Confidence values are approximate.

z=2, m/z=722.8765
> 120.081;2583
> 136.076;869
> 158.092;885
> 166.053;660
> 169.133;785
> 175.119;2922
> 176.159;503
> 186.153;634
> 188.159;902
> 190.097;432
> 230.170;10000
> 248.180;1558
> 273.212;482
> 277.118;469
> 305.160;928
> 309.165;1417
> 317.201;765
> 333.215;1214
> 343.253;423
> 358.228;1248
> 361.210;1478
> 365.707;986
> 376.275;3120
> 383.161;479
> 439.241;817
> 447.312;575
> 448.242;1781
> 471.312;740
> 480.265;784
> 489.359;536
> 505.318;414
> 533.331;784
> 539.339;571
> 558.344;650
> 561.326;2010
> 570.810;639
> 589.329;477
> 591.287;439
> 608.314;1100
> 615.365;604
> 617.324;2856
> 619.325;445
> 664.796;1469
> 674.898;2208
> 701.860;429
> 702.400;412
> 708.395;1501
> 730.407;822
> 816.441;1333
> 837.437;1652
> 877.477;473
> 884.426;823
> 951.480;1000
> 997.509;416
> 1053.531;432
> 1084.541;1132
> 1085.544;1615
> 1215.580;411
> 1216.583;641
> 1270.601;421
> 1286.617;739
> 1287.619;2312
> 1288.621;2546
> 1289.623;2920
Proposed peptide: [+229.1629]-MSIFENTAFR - 99%
Mods: a TMT 6/10/11-plex tag on the N-terminus
Calculated monoisotopic mass: 1443.7383 Da
Intensity explained: 42%
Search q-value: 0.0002
Protein: FI14214p (BcDNA:SD01241, Q9VIJ3)
Measured neutral mass: 1443.738 Da
Residues whose order the peaks leave open: T7-F9
Assignments: 120.08: immonium F | 158.09: y1-NH3 | 175.12: y1 | 230.17: intact tag | 305.16: y2-NH3 | 333.22: a1 | 361.21: b1 | 448.24: b2 | 533.33: a3 | 561.33: b3 | 591.29: y5-NH3 | 608.31: y5 | 708.40: b4 | 837.44: b5 | 884.43: y7 | 951.48: b6 | 997.51: y8 | 1084.54: y9

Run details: Sample: Drosophila melanogaster. Recorded for this sample: run type: fraction series; strain: w1118; material: thorax (skeletal muscle), male; mixed conditions: age 1 week and 8 weeks; fraction: 8. Cleaved with trypsin. Which instrument and fragmentation? Orbitrap Fusion and HCD.